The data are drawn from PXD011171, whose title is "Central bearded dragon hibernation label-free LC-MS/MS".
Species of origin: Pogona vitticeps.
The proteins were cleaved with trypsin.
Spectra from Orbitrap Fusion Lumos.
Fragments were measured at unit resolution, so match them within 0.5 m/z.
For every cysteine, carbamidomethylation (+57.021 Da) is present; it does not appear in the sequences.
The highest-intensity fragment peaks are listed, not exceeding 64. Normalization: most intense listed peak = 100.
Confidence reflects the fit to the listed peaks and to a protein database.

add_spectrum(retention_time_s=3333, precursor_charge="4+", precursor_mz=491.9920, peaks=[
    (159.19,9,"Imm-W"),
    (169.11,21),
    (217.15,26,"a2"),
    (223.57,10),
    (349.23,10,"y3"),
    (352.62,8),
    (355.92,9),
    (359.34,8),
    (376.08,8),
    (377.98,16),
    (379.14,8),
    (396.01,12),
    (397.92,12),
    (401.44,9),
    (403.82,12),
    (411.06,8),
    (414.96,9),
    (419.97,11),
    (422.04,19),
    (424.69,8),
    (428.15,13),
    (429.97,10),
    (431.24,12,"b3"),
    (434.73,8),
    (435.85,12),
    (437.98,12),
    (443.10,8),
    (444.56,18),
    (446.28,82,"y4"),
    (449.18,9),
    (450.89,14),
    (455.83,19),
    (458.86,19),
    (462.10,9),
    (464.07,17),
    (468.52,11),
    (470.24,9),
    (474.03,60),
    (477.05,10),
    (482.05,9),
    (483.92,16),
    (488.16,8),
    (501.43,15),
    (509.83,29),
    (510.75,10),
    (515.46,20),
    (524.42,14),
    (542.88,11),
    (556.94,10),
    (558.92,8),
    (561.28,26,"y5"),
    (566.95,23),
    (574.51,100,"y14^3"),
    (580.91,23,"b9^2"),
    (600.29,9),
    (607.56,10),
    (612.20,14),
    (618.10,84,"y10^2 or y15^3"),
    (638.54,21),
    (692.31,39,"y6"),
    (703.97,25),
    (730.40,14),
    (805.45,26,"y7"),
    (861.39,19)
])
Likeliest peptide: IMWSRGDKWLMDPSSR
Chance of being right: 99%
Chemical formula: C86H133N25O24S2
Precursor mass error: -0.4 ppm
Explained intensity: 37%
Backbone bonds with an ion: 7 of 15
Taxon: Pogona vitticeps
Measured neutral mass: 1963.939 Da
Order not shown by the fragments: I1-M2, S4-W9, S14-R16